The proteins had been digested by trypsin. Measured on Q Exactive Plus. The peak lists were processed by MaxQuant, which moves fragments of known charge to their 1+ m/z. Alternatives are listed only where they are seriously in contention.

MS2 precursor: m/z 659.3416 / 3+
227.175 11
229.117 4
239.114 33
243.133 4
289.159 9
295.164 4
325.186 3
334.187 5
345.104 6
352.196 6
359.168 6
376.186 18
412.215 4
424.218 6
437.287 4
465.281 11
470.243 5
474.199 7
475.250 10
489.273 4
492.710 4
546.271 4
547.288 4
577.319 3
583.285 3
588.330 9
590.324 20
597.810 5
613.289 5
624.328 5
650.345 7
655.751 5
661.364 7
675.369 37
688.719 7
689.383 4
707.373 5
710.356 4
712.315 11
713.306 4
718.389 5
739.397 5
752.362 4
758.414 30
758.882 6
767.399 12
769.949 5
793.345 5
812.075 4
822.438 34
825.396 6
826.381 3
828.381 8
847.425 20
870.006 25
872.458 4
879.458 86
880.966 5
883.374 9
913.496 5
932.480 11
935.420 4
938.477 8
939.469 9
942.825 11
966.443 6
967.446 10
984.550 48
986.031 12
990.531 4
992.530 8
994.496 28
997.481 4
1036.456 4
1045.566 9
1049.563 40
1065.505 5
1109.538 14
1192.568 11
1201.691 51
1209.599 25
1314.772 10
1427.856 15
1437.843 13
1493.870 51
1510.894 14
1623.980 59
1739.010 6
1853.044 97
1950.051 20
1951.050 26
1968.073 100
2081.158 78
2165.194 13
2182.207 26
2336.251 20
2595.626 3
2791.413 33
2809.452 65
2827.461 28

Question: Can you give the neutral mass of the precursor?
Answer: With 1.00728 as the proton mass, (m/z − 1.00728) × 3 = 1975.003 Da.

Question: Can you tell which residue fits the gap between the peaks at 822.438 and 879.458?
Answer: Difference 57.020, in line with glycine (G) (residue mass 57.021).

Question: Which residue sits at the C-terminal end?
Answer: It is lysine (K).

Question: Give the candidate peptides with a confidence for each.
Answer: NTPINSSNVGLGFSLVNDK [very high]

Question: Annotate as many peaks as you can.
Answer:
376.186	y3
475.250	y4
588.330	y5
675.369	y6
822.438	y7
879.458	y8
992.530	y9
1049.563	y10
880.966	y17 2+
828.381	b8
710.356	y14-NH3 2+
872.458	y17-NH3 2+
967.446	b10-NH3

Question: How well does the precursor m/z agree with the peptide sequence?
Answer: The deviation from the calculated m/z of 659.3410 is +1.0 ppm.

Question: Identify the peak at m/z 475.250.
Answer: Ion: y4. m/z: 475.250. Corresponds to the last 4 residues (VNDK), charge 1+.

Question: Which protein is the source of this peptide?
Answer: Type IX secretion system membrane protein PorP/SprF (Fjoh_3951, A5FCV6), residues 69 to 87.

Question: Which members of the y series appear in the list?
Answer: y3, y4, y5, y6, y7, y8, y9, y10 and y17.